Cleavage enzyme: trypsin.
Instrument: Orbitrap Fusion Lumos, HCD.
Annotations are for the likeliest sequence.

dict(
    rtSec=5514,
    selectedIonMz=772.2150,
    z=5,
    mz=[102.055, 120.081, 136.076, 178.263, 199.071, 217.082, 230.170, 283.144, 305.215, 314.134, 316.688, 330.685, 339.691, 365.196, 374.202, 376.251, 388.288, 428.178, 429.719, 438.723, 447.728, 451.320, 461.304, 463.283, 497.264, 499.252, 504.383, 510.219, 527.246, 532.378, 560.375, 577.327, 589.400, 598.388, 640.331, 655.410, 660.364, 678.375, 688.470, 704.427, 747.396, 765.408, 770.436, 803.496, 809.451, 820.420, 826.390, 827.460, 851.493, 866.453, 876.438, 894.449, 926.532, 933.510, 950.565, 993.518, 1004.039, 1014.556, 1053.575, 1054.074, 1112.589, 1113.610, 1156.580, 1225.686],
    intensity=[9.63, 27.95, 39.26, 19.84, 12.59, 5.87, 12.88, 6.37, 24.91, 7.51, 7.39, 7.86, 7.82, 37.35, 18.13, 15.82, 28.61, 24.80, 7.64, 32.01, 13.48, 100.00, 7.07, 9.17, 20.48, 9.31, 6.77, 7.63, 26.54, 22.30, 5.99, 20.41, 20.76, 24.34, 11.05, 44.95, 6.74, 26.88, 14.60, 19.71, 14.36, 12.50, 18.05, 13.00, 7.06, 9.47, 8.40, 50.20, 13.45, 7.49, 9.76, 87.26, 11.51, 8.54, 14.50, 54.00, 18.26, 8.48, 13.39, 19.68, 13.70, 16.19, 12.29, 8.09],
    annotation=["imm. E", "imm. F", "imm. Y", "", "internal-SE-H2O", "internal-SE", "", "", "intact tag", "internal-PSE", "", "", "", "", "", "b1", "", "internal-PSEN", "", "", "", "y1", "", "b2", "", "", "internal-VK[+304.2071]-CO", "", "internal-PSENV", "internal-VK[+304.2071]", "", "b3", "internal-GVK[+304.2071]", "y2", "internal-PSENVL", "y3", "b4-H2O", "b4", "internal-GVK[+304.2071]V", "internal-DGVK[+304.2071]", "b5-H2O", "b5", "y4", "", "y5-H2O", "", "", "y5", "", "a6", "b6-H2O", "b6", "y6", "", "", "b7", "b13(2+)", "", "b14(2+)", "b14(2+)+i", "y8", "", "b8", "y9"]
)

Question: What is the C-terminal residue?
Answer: It is lysine (K).

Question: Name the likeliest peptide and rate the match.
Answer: [+304.2071]-ASNTSEVYFDGVK[+304.2071]VPSENVLGEVGDGFK[+304.2071]
Match probability: 99%

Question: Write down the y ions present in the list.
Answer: y1, y2, y3, y4, y5, y6, y8 and y9.